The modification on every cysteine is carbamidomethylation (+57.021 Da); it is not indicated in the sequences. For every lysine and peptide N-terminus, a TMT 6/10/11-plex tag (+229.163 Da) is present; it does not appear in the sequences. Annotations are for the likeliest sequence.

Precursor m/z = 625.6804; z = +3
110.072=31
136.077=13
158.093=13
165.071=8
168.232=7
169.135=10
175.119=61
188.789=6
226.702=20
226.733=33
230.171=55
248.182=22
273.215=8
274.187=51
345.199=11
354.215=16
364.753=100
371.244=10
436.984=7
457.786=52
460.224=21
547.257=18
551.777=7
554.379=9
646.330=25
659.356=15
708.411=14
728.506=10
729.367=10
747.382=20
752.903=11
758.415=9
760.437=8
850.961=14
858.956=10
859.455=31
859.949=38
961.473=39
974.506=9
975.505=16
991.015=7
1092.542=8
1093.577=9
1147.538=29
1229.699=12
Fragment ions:
y1 +R	175.119
y2 +V	274.187
y3 +P	371.244
y4 +K	728.506
y4 2+	364.753
y6 2+ +AD	457.786
y9 +TVD	1229.699
y11 2+ +SV	708.411
b1 +D	345.199
b2 +D	460.224
b3 +S	547.257
b4 +V	646.330
b5 +T	747.382
b7 +VD	961.473
b9 +AD	1147.538
b10 2+ +K	752.903
b12 2+ +PV	850.961
y1-NH3	158.093
y3-NH3	354.215
b5-H2O	729.367
internal DADK	659.356
whole tag	230.171
Assignment: DDSVTVDADKPVR, 0.90
Molecular formula: C74[13C]8H137N19[15N]2O28
Calculated monoisotopic mass: 1874.0151 Da
Cleavages seen: 10 of 12
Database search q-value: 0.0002
Order not fixed by the main ion series: V6-D7, A8-D9

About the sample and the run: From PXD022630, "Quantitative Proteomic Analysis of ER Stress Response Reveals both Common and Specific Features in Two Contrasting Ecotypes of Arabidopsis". The sample under study is from Arabidopsis thaliana. The study compares the proteome response to endoplasmic reticulum stress, induced by tunicamycin, in seedlings of two Arabidopsis ecotypes (Col and Ler) differing in stress sensitivity, with a bzip28 bzip60 double mutant in the Col background as a further control. Untreated and treated seedlings were analysed in three biological replicates using TMT isobaric labelling, so each run holds a mix of conditions. Experimental condition: material: whole seedlings. Enzyme used for proteolysis: trypsin. Spectra were recorded on Q Exactive using HCD fragmentation.